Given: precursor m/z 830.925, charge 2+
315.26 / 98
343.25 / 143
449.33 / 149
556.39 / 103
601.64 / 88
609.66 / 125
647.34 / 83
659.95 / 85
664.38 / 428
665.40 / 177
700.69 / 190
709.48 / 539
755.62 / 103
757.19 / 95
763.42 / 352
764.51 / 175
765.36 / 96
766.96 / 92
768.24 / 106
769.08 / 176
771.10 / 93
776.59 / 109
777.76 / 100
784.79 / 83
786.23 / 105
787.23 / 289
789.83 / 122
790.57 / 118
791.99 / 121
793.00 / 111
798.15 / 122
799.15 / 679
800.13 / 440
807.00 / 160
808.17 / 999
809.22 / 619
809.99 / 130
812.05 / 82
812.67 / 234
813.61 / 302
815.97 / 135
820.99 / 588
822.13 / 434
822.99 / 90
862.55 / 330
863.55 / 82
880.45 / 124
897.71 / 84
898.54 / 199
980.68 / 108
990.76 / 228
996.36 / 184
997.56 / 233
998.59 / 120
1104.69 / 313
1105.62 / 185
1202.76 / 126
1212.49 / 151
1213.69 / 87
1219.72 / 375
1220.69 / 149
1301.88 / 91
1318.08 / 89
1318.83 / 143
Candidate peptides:
1. GADVVNN[+0.9840]KVVTNSNTK, 0.80
2. GADVVN[+0.9840]NKVVTNSNTK, 0.15
Fragment annotation, assuming the first: 449.33 -> y4 | 664.38 -> y6 | 763.42 -> y7 | 862.55 -> y8 | 1105.62 -> y10 | 1219.72 -> y11 | 1318.83 -> y12 | 659.95 -> y12^2 | 709.48 -> y13^2 | 766.96 -> y14^2 | 343.25 -> b4 | 556.39 -> b6 | 898.54 -> b9 | 997.56 -> b10 | 647.34 -> y6-17 | 880.45 -> b9-18 | 315.26 -> a4 | 665.40 -> y6 iso1 | 764.51 -> y7 iso1 | 863.55 -> y8 iso1 | 998.59 -> b10 iso1 | 1220.69 -> y11 iso1

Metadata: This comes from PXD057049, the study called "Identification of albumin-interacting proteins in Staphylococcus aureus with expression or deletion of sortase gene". Sample: Staphylococcus aureus. Conditions of this sample: genotype: wild type; treatment: albumin bait; extract: albumin pull-down. The protease used was trypsin. The measurements used LTQ Orbitrap Elite as the mass spectrometer and CID for fragmentation. Low-resolution MS/MS; allow 0.5 m/z on fragment masses.